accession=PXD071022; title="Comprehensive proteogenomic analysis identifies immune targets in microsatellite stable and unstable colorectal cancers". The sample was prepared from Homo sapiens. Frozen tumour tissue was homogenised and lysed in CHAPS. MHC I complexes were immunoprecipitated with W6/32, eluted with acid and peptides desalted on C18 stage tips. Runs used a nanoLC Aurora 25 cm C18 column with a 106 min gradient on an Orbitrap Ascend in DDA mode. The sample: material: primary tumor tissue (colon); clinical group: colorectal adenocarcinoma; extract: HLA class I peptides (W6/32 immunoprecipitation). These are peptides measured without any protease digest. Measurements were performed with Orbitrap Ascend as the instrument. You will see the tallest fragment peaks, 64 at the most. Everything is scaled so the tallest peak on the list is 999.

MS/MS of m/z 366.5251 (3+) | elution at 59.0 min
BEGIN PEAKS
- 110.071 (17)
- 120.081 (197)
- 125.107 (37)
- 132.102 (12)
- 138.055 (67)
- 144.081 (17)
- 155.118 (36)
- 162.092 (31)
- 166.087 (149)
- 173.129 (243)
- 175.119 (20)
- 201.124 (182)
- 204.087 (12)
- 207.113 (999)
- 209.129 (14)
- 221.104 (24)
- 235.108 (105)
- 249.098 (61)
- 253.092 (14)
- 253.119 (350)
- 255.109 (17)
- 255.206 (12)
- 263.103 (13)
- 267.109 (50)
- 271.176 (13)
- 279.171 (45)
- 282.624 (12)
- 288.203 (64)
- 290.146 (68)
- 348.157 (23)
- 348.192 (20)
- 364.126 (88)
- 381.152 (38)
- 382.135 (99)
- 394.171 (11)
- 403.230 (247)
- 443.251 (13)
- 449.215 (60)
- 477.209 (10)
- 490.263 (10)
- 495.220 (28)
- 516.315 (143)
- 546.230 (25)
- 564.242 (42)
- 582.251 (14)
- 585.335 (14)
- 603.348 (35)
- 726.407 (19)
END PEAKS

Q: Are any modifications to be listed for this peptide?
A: Nope.

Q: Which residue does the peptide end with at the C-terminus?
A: L/I = leucine or isoleucine.

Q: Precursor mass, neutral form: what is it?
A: Neutral mass = 3 × (m/z − 1.00728) = 1096.553 Da.

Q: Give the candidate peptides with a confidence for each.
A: {"EHDISLDRI": "very strong, 99%"}

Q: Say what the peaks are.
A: 110.07 immonium H, 132.10 y1, 249.10 b2-H2O, 267.11 b2, 271.18 y2-NH3, 282.62 b5-H2O++, 288.20 y2, 364.13 b3-H2O, 382.14 b3, 403.23 y3, 477.21 b4-H2O, 495.22 b4, 516.32 y4, 564.24 b5-H2O, 582.25 b5, 585.34 y5-H2O, 603.35 y5